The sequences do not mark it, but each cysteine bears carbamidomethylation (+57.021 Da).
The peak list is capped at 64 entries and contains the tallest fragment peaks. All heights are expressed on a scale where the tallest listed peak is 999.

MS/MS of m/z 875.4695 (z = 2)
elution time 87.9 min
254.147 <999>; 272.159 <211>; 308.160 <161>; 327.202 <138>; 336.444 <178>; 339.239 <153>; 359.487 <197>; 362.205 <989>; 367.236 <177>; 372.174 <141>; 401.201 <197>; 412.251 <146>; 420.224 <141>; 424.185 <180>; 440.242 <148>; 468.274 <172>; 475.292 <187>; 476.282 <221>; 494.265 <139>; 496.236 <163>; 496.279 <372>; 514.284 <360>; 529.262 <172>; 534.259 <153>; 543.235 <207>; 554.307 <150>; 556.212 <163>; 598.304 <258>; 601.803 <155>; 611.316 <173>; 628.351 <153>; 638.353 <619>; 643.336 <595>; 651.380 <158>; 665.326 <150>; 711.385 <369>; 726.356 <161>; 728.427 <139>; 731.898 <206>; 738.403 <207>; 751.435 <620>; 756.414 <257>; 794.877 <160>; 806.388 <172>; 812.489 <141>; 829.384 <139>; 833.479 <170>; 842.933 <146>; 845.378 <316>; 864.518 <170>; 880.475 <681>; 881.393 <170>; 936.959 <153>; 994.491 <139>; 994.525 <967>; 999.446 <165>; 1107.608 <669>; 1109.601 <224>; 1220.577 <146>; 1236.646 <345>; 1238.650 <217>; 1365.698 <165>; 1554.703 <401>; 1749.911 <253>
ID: GLTLEEINELYISGAK, weak, 50%; alternatively GLTLEEINELYLSGAK, weak, 50%
The sequence fits with Ile and with Leu.
Precursor neutral mass: 1748.924 Da
Fragment ions for the first candidate:
| m/z | ion |
|---|---|
| 362.21 | y4 |
| 475.29 | y5 |
| 638.35 | y6 |
| 751.44 | y7 |
| 880.48 | y8 |
| 994.53 | y9 |
| 1107.61 | y10 |
| 554.31 | y10²⁺ |
| 1236.65 | y11 |
| 1365.70 | y12 |
| 272.16 | b3 |
| 514.28 | b5 |
| 643.34 | b6 |
| 756.41 | b7 |
| 254.15 | b3-H2O |
| 367.24 | b4-H2O |
| 496.28 | b5-H2O |
| 738.40 | b7-H2O |

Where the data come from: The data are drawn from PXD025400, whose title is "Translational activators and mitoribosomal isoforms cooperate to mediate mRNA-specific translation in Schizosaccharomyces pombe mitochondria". The sample originates from Schizosaccharomyces pombe 927. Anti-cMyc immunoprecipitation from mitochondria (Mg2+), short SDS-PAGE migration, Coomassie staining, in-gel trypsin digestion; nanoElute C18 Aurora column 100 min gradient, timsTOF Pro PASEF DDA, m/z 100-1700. Enzymatic digestion was performed using trypsin. The instrument was timsTOF Pro.